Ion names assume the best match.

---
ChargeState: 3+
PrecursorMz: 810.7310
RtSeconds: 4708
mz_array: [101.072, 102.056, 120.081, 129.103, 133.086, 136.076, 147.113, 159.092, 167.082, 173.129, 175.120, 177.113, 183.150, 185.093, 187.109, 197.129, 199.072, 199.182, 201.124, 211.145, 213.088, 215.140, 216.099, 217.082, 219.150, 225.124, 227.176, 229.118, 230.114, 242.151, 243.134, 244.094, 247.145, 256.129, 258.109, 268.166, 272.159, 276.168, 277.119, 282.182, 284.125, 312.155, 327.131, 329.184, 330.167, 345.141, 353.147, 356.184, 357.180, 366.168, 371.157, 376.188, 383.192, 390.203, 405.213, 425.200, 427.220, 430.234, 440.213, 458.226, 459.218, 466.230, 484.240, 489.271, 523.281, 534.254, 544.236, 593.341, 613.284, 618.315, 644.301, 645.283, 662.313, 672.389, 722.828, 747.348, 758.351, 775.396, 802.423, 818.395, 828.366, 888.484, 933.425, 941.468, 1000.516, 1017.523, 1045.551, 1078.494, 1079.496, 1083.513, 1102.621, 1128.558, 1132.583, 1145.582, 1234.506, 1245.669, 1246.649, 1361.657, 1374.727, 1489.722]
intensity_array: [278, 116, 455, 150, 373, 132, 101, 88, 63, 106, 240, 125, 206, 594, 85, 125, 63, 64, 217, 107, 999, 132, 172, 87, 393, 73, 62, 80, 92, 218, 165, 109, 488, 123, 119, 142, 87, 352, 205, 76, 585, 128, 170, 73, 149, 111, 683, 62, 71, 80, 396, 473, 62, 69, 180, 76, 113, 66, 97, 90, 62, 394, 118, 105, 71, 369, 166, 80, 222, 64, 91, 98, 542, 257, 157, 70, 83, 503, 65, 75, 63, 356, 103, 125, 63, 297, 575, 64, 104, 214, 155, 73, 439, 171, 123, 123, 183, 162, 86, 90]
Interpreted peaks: 101.072 imm(Q), 102.056 imm(E), 173.129 SL-CO internal, 175.120 y1, 185.093 a2, 199.072 ES-H2O internal, 199.182 LL-CO internal, 201.124 SL internal, 213.088 b2, 215.140 LE-CO internal, 216.099 SQ internal, 217.082 ES internal, 225.124 LE-H2O internal, 227.176 LL internal, 230.114 TQ internal, 242.151 QL internal, 243.134 LE internal, 244.094 QD internal, 256.129 a3, 258.109 QE internal, 272.159 ASL internal, 276.168 y2, 284.125 b3, 312.155 SLE-H2O internal, 327.131 ESQ-H2O internal, 329.184 SQL internal, 330.167 SLE internal, 345.141 ESQ internal, 353.147 b4-H2O, 357.180 LQD internal, 371.157 b4, 405.213 y3, 458.226 LESQ internal, 466.230 b5-H2O, 484.240 b5, 534.254 y4, 613.284 b6, 644.301 y5-H2O, 645.283 y5-NH3, 662.313 y5, 775.396 y6, 888.484 y7, 941.468 b9, 1017.523 y8, 1128.558 y9-NH3, 1145.582 y9, 1361.657 y11, 1489.722 y12
Top candidate: [Delta:H(2)C(2)]-DAASLESQLQDTQELLQEETR
Confidence: 90%
Lower-ranked matches: none found
Monoisotopic mass: 2429.1558 Da; Intensity explained: 57%; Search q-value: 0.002; Protein: Myosin-10 (MYH10, P35580); Precursor neutral mass: 2429.171 Da

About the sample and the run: Sample: Homo sapiens. The study asks how oncogenic NRAS Q61 mutants are stabilised in melanoma and identifies CK1δ and the deubiquitinase USP46 as regulators. Tandem affinity purification coupled to mass spectrometry was used to find interactors of FLAG-S-tagged NRAS Q61R and USP46, compared with an empty vector control, in melanoma cells. Conditions of this sample: strain: SK-MEL-103; material: cells; treatment: bait: FLAG-S-NRAS Q61R; extract: tandem affinity purification (anti-FLAG then S-protein). The sample was digested using trypsin. Instrument and fragmentation method: Q Exactive, HCD.